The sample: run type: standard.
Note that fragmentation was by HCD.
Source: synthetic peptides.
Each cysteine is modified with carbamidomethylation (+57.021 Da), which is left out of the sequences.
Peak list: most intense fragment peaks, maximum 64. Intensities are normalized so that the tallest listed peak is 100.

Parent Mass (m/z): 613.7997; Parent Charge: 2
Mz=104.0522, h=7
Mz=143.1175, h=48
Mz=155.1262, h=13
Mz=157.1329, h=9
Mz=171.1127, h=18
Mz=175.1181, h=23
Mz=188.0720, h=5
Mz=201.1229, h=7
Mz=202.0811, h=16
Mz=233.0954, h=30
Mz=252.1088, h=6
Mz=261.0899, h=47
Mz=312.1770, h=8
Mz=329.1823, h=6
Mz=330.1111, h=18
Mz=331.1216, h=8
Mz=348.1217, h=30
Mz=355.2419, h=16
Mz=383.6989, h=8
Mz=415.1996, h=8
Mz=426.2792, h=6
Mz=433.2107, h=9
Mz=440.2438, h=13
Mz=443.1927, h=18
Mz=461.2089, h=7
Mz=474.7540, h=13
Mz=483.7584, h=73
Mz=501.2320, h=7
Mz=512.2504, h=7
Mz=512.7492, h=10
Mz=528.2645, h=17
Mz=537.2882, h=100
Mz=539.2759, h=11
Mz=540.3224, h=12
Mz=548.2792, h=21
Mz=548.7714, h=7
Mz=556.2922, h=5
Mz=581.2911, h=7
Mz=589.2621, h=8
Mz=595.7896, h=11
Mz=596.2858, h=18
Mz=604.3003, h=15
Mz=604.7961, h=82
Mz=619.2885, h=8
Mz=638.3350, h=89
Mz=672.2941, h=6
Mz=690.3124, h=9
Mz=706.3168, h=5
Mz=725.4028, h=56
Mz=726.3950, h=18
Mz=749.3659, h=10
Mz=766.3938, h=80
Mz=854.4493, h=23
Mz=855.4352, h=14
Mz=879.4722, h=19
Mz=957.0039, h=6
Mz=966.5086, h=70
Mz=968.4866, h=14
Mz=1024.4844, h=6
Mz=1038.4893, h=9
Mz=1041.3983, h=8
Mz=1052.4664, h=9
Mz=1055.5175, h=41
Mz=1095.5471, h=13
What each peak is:
175.12 → y1 +R
312.18 → y2 +H
537.29 → y4 +PQ
638.34 → y5 +T
766.39 → y6 +Q
383.70 → y6++
879.47 → y7 +L
966.51 → y8 +S
483.76 → y8++
1095.55 → y9 +E
548.28 → y9++
261.09 → b2 +ME
348.12 → b3 +S
461.21 → b4 +L
589.26 → b5 +Q
690.31 → b6 +T
749.37 → y6-NH3
474.75 → y8-H2O++
539.28 → y9-H2O++
330.11 → b3-H2O
443.19 → b4-H2O
672.29 → b6-H2O
233.10 → a2
433.21 → a4
604.80 → p-H2O++
201.12 → int SL
329.18 → int SLQ
104.05 → immonium M
Possible sequences:
#1 MESLQTPQHR (0.99)
Formula: C50H83N17O17S
Monoisotopic mass: 1225.5874 Da
Precursor mass error: -2.0 ppm
Explained intensity: 62%
Backbone bonds with an ion: 8 of 9